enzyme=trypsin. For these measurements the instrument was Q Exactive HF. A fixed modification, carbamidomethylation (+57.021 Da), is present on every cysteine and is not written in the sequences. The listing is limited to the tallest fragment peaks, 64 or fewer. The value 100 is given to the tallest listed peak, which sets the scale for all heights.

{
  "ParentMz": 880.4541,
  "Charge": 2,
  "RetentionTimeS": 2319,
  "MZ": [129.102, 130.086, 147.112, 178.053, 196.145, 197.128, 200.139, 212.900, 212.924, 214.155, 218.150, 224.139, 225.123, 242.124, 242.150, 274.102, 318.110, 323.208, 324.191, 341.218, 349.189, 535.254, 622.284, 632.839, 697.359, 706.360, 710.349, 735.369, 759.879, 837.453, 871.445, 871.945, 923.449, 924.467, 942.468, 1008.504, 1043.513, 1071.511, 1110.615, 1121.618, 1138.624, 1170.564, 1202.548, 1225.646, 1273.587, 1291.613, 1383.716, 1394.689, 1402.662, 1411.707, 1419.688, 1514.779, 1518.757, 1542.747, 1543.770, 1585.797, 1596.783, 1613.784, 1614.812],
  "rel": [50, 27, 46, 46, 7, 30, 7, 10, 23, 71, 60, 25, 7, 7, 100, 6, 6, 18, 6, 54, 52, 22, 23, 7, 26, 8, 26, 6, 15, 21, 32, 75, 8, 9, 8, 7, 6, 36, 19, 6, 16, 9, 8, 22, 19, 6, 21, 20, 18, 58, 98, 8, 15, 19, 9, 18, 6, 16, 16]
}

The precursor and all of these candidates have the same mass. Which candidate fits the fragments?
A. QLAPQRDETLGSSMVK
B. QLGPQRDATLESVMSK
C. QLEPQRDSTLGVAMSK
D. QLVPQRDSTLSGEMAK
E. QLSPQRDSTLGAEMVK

Best fit: D
b and y ions that find a matching peak: 5 for A, 5 for B, 6 for C, 20 for D and 5 for E.

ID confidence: very strong
Assignments: 129.102 -> y1-H2O, 130.086 -> y1-NH3, 147.112 -> y1, 197.128 -> VP internal, 200.139 -> y2-H2O, 214.155 -> a2, 218.150 -> y2, 224.139 -> b2-H2O, 225.123 -> b2-NH3, 242.150 -> b2, 274.102 -> SGE internal, 318.110 -> GEM internal, 323.208 -> b3-H2O, 324.191 -> b3-NH3, 341.218 -> b3, 349.189 -> y3, 535.254 -> y5, 622.284 -> y6, 632.839 -> b12-H2O++, 697.359 -> b13-H2O++, 706.360 -> b13++, 710.349 -> y13++, 735.369 -> y7, 759.879 -> y14++, 837.453 -> b7, 871.445 -> prec-H2O++, 871.945 -> prec-NH3++, 923.449 -> y9, 1008.504 -> b9-NH3, 1138.624 -> b10, 1225.646 -> b11, 1383.716 -> a13, 1394.689 -> b13-NH3, 1402.662 -> y13-NH3, 1411.707 -> b13, 1419.688 -> y13, 1518.757 -> y14, 1542.747 -> b14, 1585.797 -> a15, 1596.783 -> b15-NH3, 1613.784 -> b15, 1614.812 -> y15-NH3